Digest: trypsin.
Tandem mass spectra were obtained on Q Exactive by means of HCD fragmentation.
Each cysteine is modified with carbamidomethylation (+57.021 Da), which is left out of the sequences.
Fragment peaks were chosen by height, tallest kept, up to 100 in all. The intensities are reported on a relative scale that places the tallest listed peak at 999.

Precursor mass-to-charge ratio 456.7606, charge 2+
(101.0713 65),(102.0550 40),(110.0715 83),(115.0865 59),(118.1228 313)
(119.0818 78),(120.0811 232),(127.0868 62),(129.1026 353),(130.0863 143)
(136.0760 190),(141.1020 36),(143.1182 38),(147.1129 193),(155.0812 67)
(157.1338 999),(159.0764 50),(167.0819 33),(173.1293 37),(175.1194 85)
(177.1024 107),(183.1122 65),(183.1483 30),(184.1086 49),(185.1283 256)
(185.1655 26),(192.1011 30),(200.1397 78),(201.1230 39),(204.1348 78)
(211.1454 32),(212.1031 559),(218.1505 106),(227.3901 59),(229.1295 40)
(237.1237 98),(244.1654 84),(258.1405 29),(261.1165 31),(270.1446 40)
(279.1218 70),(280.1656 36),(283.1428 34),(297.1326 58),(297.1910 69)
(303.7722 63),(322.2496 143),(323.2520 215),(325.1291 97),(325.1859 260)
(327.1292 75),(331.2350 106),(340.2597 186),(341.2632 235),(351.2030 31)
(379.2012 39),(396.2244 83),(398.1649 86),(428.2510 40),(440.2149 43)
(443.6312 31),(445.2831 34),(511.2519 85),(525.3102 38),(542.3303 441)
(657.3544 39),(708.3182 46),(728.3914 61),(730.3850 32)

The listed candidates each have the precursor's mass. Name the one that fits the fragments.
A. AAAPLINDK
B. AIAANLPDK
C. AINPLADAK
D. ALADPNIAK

D, i.e. ALADPNIAK. Matches (b and y ions) = 1 for A, 4 for B, 5 for C and 8 for D.

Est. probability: 0.99
Annotation: 129.10 [y1-H2O], 130.09 [y1-NH3], 147.11 [y1], 157.13 [a2], 185.13 [b2], 200.14 [y2-H2O], 201.12 [y2-NH3], 218.15 [y2], 325.19 [int PNI], 327.13 [int DPN], 331.24 [y3], 396.22 [int PNIA], 398.16 [int ADPN], 428.25 [y4-NH3], 440.21 [int DPNI], 445.28 [y4], 525.31 [y5-NH3], 542.33 [y5], 657.35 [y6], 728.39 [y7]